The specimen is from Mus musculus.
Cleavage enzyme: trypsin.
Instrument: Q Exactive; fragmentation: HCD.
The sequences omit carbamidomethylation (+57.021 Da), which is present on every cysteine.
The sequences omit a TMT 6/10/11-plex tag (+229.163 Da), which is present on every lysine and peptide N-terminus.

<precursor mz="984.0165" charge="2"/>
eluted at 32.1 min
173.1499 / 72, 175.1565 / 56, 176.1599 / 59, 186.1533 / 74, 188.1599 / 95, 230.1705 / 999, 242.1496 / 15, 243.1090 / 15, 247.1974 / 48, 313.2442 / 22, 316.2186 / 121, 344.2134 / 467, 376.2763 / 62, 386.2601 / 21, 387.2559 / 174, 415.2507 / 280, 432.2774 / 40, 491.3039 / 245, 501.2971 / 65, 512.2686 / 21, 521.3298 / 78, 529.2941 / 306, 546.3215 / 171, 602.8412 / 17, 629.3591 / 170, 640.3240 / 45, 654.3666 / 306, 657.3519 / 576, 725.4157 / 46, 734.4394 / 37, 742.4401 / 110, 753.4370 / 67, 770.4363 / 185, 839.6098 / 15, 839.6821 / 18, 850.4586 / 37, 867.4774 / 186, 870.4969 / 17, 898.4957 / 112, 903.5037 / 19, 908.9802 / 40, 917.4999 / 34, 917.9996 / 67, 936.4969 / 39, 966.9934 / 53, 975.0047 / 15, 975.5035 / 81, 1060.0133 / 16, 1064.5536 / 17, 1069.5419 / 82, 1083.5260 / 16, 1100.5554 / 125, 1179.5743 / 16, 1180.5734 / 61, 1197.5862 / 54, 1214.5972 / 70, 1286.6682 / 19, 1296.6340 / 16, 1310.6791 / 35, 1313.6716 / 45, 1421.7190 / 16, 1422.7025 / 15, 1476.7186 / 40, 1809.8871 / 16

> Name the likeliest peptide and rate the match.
{"NANQIQSDNVYKD": "99%"}

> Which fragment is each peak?
tag ion 230.1705; b4 657.3519; b1 344.2134; b3 529.2941; y3 654.3666; b2 415.2507; y2 491.3039; y5 867.4774; b5 770.4363; a2 387.2559; a4 629.3591; b8 1100.5554; a1 316.2186; b6 898.4957; a5 742.4401; y7 1069.5419; parent-NH3^2+ 975.5035; int YK 521.3298; b9 1214.5972; b12^2+ isotope 917.9996; y4 753.4370; a3 501.2971; y8-NH3 1180.5734; y8 1197.5862; b4-NH3 640.3240; b10 1313.6716; b12-NH3^2+ 908.9802; b11 1476.7186; int NVYK 734.4394; y5-NH3 850.4586; y9 1310.6791; b12^2+ 917.4999; b3-NH3 512.2686; a6 870.4969; b10-NH3 1296.6340; b8-NH3 1083.5260; y10-NH3 1421.7190; int NQ 243.1090; int QI 242.1496; parent-H2O^2+ 975.0047

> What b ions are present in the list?
b1, b2, b3, b4, b5, b6, b8, b9, b10, b11 and b12.